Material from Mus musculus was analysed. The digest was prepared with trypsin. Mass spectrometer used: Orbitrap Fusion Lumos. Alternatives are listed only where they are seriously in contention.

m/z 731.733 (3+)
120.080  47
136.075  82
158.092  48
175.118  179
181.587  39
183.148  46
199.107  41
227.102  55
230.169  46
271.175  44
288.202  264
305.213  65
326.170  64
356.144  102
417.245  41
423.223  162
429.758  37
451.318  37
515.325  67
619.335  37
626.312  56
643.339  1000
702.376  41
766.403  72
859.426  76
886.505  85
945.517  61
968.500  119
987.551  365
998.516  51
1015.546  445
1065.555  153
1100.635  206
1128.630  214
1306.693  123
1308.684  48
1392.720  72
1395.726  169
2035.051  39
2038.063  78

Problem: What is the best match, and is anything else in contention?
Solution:
- [+304.2071]-RAPEQELPPLDPEEIR (almost certain, 99%)

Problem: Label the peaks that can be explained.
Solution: 158.092 y1-NH3; 175.118 y1; 199.107 int(PE-CO); 227.102 int(PE); 271.175 y2-NH3; 288.202 y2; 305.213 cleaved tag; 326.170 int(PLD); 356.144 int(PEE); 417.245 y3; 423.223 int(PPLD); 515.325 b2-NH3; 626.312 y5-NH3; 643.339 y5; 886.505 b5; 968.500 y8; 987.551 a6; 998.516 b6-NH3; 1015.546 b6; 1065.555 y9; 1100.635 a7; 1128.630 b7